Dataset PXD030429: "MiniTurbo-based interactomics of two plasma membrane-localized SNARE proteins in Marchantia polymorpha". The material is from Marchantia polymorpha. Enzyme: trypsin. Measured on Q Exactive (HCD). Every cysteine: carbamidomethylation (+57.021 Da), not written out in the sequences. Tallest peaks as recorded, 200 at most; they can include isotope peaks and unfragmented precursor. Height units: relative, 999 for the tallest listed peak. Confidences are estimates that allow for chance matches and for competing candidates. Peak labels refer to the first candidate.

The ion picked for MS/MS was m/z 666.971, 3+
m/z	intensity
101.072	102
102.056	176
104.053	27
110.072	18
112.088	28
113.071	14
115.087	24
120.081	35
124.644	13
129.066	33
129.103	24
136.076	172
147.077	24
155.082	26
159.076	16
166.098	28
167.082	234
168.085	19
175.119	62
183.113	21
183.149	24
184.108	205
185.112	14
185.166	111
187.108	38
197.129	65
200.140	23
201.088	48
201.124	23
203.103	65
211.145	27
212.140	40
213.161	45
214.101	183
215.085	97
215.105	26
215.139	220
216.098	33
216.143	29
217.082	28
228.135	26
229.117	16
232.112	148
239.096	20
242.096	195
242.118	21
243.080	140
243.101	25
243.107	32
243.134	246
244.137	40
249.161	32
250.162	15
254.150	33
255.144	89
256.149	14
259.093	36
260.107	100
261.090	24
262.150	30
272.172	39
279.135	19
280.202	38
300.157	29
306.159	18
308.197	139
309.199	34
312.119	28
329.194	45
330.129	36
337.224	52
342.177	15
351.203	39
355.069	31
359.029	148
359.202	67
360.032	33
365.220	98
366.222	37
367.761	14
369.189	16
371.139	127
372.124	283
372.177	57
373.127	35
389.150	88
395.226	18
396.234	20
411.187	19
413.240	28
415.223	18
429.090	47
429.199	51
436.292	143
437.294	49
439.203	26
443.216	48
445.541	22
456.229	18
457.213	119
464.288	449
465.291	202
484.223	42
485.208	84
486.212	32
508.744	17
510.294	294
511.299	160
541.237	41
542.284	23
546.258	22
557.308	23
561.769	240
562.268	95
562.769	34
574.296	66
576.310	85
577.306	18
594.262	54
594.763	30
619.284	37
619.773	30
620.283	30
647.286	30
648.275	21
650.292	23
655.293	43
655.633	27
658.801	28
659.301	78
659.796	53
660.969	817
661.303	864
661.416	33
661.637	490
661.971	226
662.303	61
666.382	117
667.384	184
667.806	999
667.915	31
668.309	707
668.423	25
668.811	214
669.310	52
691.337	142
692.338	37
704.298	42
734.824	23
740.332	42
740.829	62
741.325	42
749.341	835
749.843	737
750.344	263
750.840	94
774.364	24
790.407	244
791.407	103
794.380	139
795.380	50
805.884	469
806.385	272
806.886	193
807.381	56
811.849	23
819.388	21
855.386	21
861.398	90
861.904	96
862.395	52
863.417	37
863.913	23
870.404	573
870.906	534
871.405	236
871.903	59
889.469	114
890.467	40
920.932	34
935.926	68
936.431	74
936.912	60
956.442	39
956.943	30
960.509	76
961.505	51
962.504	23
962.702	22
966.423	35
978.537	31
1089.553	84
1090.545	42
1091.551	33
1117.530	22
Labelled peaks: 175.119 (y1), 272.172 (y2), 359.202 (y3), 574.296 (y5), 794.380 (y7), 966.423 (y9), 561.769 (y10++), 619.284 (y11++), 749.341 (y13++), 805.884 (y14++), 870.404 (y15++), 935.926 (y16++), 260.107 (b2), 389.150 (b3), 255.144 (y2-NH3), 342.177 (y3-NH3), 279.135 (y5-NH3++), 658.801 (y12-H2O++), 659.301 (y12-NH3++), 740.332 (y13-H2O++), 740.829 (y13-NH3++), 861.398 (y15-H2O++), 242.096 (b2-H2O), 243.080 (b2-NH3), 371.139 (b3-H2O), 372.124 (b3-NH3), 484.223 (b4-H2O), 485.208 (b4-NH3), 647.286 (b5-H2O), 648.275 (b5-NH3), 594.262 (b10-H2O++), 704.298 (b12-H2O++), 811.849 (b14-H2O++), 101.072 (a1), 232.112 (a2), 660.969 (p-H2O+++), 215.139 (int(EI-CO)), 216.098 (int(SQ)), 243.134 (int(EI)), 261.090 (int(ME)), 369.189 (int(PDR)), 541.237 (int(PDRGD)), 102.056 (immonium E), 104.053 (immonium M), 112.088 (immonium R-NH3), 136.076 (immonium Y), 216.143 (int(EI-CO) isotope), 243.101 (b2-H2O isotope), 244.137 (int(EI) isotope), 256.149 (y2-NH3 isotope), 373.127 (b3-NH3 isotope), 486.212 (b4-NH3 isotope), 562.268 (y10++ isotope), 562.769 (y10++ 2nd isotope), 594.763 (b10-H2O++ isotope), 661.303 (p-H2O+++ isotope), 661.637 (p-H2O+++ 2nd isotope), 661.971 (p-H2O+++ 3rd isotope), 741.325 (y13-NH3++ isotope), 749.843 (y13++ isotope), 750.344 (y13++ 2nd isotope), 750.840 (y13++ 3rd isotope), 795.380 (y7 isotope), 806.385 (y14++ isotope), 806.886 (y14++ 2nd isotope), 807.381 (y14++ 3rd isotope), 861.904 (y15-H2O++ isotope), 870.906 (y15++ isotope), 871.405 (y15++ 2nd isotope), 871.903 (y15++ 3rd isotope), 936.431 (y16++ isotope)
Candidate sequences:
1. QMEIYPDRGDGYSQSPR (99%)
Formula: C84H127N25O30S
Share of listed intensity explained: 56%
Residues the ladder does not order: Y5-P6, G9-D10, G11-Y12, S13-Q14